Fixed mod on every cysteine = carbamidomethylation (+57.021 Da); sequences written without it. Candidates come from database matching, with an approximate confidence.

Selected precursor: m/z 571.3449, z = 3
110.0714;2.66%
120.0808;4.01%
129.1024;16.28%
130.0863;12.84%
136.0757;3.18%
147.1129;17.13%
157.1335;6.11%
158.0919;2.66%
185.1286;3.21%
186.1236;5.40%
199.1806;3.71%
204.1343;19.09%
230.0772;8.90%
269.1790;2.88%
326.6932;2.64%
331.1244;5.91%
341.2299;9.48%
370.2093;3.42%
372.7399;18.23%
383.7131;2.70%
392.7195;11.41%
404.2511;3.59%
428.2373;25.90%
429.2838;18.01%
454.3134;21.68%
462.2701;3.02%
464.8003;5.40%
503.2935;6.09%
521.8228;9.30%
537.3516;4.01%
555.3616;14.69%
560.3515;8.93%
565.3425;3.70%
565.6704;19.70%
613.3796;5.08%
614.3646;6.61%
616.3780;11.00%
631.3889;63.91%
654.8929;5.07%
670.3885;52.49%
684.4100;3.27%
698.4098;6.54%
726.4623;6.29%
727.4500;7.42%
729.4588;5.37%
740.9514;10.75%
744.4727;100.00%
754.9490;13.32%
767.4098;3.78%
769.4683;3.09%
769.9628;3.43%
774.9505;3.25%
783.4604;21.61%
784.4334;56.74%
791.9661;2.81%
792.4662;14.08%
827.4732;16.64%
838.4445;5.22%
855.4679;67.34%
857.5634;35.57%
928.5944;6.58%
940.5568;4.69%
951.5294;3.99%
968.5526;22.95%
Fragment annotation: y1-H2O 129.1024 | y1-NH3 130.0863 | y1 147.1129 | int. IA-CO 157.1335 | int. IA 185.1286 | y2-H2O 186.1236 | y2 204.1343 | int. DN 230.0772 | b5-H2O++ 269.1790 | b6-H2O++ 326.6932 | int. TDN 331.1244 | b3 341.2299 | y7++ 372.7399 | b7-H2O++ 383.7131 | b7++ 392.7195 | y4 404.2511 | b8++ 428.2373 | y8++ 429.2838 | b4 454.3134 | y9++ 464.8003 | y10++ 521.8228 | b5-H2O 537.3516 | b5 555.3616 | y5 560.3515 | p-H2O+++ 565.3425 | p-NH3+++ 565.6704 | y6-H2O 613.3796 | y6-NH3 614.3646 | y6 631.3889 | b12++ 654.8929 | b6 670.3885 | b13++ 698.4098 | y7-H2O 726.4623 | y7-NH3 727.4500 | y7 744.4727 | b14++ 754.9490 | b7-NH3 767.4098 | b15-NH3++ 774.9505 | b15++ 783.4604 | b7 784.4334 | a8 827.4732 | b8-NH3 838.4445 | b8 855.4679 | y8 857.5634 | y9 928.5944 | a9 940.5568 | b9-NH3 951.5294 | b9 968.5526
Candidate peptides:
#1 RIALTDNALIARSLGK (secure, 99%)
Mods: none | Formula: C74H134N24O22 | Calculated mass: 1711.0105 Da | Mass error: +1.4 ppm | Matched intensity: 91% | Taxon: Homo sapiens

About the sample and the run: The biological material was derived from Homo sapiens. Recorded for this sample: method: Q Exactive, LC-MS/MS. Peptides were produced with trypsin as the protease. Frag. method: HCD.